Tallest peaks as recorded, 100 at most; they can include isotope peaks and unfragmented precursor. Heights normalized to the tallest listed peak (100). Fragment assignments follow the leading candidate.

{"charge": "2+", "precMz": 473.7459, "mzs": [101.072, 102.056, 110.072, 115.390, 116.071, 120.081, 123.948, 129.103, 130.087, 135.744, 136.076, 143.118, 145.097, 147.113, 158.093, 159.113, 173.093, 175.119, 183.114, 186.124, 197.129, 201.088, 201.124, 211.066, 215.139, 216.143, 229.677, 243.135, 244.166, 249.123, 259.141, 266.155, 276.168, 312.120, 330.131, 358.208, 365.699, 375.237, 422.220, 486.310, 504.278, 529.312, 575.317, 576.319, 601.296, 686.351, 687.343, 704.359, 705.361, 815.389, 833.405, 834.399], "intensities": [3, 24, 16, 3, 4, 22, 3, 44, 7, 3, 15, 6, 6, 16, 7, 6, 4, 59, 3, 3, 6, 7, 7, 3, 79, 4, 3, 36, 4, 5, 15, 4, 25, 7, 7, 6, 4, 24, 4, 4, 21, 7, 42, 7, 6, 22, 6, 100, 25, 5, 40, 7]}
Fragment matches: 175.119 -> y1 +R, 276.168 -> y2 +T, 375.237 -> y3 +V, 504.278 -> y4 +E, 575.317 -> y5 +A, 704.359 -> y6 +E, 833.405 -> y7 +E, 243.135 -> b2 +LE, 158.093 -> y1-NH3, 259.141 -> y2-NH3, 358.208 -> y3-NH3, 686.351 -> y6-H2O, 815.389 -> y7-H2O, 215.139 -> a2, 173.093 -> int EA-CO, 183.114 -> int VT-H2O, 201.088 -> int EA, 201.124 -> int VT, 312.120 -> int EEA-H2O, 330.131 -> int EEA, 102.056 -> imm. E, 216.143 -> a2 isotope, 576.319 -> y5 isotope, 705.361 -> y6 isotope
Rank 1: LEEAEVTR, probability 99%
Molecular formula: C39H67N11O16 | Bonds covered: 7 of 7 | Protein match: RRM domain-containing protein (NCU04164, V5IPH9) | Position in protein: 85-92 | Precursor neutral mass: 945.477 Da | Order not shown by the fragments: none

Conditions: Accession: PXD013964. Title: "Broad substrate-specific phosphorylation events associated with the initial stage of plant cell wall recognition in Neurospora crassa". The sample was sourced from Neurospora crassa. Conditions of this sample: strain: FGSC 2489; genotype: wild type; medium: Vogel's salts, pre-grown on 2% sucrose; treatment: cellobiose; dose: 0.5%; time: 2 minute. Enzyme: trypsin. The peptides were measured on Q Exactive.